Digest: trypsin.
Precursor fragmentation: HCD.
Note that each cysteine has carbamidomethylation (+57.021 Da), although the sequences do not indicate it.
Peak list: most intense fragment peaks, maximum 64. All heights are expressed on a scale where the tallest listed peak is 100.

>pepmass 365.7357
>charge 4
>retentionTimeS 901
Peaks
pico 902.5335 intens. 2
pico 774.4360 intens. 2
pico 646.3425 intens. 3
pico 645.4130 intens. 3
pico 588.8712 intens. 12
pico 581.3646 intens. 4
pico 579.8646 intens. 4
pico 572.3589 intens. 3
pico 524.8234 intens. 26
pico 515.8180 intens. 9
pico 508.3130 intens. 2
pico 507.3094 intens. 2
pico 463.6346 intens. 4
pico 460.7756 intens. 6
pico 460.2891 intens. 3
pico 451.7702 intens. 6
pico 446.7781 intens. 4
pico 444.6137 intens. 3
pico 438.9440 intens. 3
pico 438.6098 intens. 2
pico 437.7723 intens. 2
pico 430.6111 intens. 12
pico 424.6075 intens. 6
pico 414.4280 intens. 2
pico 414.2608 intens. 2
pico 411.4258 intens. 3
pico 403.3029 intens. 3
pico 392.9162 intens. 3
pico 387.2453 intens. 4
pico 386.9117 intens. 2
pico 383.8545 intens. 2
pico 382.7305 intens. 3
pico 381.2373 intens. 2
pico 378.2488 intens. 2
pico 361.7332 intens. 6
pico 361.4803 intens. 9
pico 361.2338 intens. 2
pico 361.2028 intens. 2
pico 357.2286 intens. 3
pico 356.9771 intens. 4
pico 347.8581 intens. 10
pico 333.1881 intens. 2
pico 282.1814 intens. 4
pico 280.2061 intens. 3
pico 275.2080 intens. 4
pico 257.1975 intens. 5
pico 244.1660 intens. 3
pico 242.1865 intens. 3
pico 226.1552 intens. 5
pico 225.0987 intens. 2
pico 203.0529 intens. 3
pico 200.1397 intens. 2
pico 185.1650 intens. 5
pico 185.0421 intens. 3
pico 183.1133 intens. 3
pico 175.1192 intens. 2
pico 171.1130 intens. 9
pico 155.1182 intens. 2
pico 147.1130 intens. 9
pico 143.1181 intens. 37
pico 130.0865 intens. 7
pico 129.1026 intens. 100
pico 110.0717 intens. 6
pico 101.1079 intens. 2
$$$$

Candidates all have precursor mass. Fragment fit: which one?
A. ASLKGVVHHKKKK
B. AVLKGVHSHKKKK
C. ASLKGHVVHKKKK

B = AVLKGVHSHKKKK.

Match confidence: almost certain
What each peak is:
129.1026  y1-18
143.1181  a2
524.8234  y9^2
588.8712  y10^2
430.6111  y11^3
515.8180  y9-18^2
171.1130  b2
361.4803  prec-17^4
147.1130  y1
130.0865  y1-17
110.0717  Imm-H
361.7332  prec-17^4 M+1
257.1975  y2-18
226.1552  b5-18^2
579.8646  y10-18^2
446.7781  y7^2
463.6346  y12^3
275.2080  y2
392.9162  y10^3
645.4130  y11^2
403.3029  y3
242.1865  LK internal
437.7723  y7-18^2
225.0987  HS internal
438.6098  b12^3
361.2338  prec-18^4
101.1079  Imm-K
378.2488  y6^2